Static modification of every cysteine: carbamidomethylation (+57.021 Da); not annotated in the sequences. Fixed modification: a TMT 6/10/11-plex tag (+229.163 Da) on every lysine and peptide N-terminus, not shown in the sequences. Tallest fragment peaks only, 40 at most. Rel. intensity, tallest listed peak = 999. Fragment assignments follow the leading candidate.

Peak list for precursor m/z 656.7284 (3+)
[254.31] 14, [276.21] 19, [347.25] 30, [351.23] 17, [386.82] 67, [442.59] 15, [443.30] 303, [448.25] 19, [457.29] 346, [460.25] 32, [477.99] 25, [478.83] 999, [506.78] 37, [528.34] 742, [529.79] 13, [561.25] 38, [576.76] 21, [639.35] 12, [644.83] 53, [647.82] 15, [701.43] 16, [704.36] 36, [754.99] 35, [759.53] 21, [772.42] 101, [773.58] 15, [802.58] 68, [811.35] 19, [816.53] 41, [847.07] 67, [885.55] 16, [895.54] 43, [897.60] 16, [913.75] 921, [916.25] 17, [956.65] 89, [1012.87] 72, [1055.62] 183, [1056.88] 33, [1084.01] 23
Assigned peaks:
- y3, 347.25
- y4-NH3 or b7 2+, 443.30
- y9 2+, 457.29
- y4, 460.25
- b8 2+, 478.83
- y10 2+, 506.78
- b9 2+, 528.34
- y5, 561.25
- b10 2+, 576.76
- b13 2+, 704.36
- b14 2+, 754.99
- y7, 759.53
- b6, 772.42
- b6 isotope, 773.58
- b15-H2O 2+, 802.58
- y8, 816.53
- b16 2+, 847.07
- y9-H2O, 895.54
- y9, 913.75
- b8, 956.65
- y10, 1012.87
- b9, 1055.62
Best match: IDATAALAVPGVVTLATR
Estimated confidence: very high
Molecular formula: C85[13C]4H155N22[15N]O26; Theoretical neutral mass: 1967.1618 Da; Precursor mass error: +0.8 ppm; Matched intensity: 91%; Species: Paratrimastix pyriformis; Residues whose order the peaks leave open: I1-A6, L7-A8, T17-R18

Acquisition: Source organism: Paratrimastix pyriformis. Sample details: material: cells; tmt channels: differential centrifugation subcellular fractions (LOPIT). Digestion enzyme: trypsin. Fragmentation was carried out by CID, with Orbitrap Fusion as the instrument. Fragment tolerance: 0.5 m/z.